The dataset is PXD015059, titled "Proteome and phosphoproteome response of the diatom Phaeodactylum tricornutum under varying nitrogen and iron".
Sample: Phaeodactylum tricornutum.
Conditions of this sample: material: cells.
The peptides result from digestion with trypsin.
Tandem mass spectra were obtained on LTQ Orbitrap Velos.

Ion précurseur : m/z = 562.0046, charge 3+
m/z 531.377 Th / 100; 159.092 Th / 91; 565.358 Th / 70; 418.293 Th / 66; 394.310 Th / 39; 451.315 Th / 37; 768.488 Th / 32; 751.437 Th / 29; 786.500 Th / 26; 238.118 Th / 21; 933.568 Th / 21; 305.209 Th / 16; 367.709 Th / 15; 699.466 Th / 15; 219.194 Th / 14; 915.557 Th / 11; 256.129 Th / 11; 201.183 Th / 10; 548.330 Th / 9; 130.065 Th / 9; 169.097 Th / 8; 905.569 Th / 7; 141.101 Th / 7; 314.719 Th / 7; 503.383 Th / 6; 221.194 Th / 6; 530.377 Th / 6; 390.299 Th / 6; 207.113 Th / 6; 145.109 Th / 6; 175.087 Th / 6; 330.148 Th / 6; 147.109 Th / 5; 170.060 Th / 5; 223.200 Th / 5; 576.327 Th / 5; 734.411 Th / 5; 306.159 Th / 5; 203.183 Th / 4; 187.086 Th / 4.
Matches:
1. (itraq8)-ILPASFWNK(itraq8) | confident, 99%
Modifications: an iTRAQ 8-plex tag on the N-terminus and an iTRAQ 8-plex tag on K9 | Theoretical neutral mass: 1682.9969 Da | Error: -2.9 ppm | Cleavages seen: 7 of 8 | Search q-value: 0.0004 | Source protein: NAD-dependent epimerase/dehydratase domain-containing protein (PTTT1_LOCUS6303, A0A8J9S0J9) | Order not fixed by the main ion series: P3-A4
Annotation:
m/z 531.377 Th / 100 (b2); 159.092 Th / 91 (Imm-W); 565.358 Th / 70 (y2); 418.293 Th / 66 (b1); 394.310 Th / 39 (n/a); 451.315 Th / 37 (y1); 768.488 Th / 32 (b5-H2O); 751.437 Th / 29 (y3); 786.500 Th / 26 (b5); 238.118 Th / 21 (int PAS-H2O); 933.568 Th / 21 (b6); 305.209 Th / 16 (tag ion); 367.709 Th / 15 (y3-NH3++); 699.466 Th / 15 (b4); 219.194 Th / 14 (n/a); 915.557 Th / 11 (b6-H2O); 256.129 Th / 11 (int PAS); 201.183 Th / 10 (n/a); 548.330 Th / 9 (y2-NH3); 130.065 Th / 9 (n/a); 169.097 Th / 8 (int PA); 905.569 Th / 7 (a6); 141.101 Th / 7 (int PA-CO); 314.719 Th / 7 (n/a); 503.383 Th / 6 (a2); 221.194 Th / 6 (n/a); 530.377 Th / 6 (n/a); 390.299 Th / 6 (a1); 207.113 Th / 6 (n/a); 145.109 Th / 6 (n/a); 175.087 Th / 6 (n/a); 330.148 Th / 6 (n/a); 147.109 Th / 5 (n/a); 170.060 Th / 5 (n/a); 223.200 Th / 5 (n/a); 576.327 Th / 5 (n/a); 734.411 Th / 5 (y3-NH3); 306.159 Th / 5 (n/a); 203.183 Th / 4 (n/a); 187.086 Th / 4 (n/a).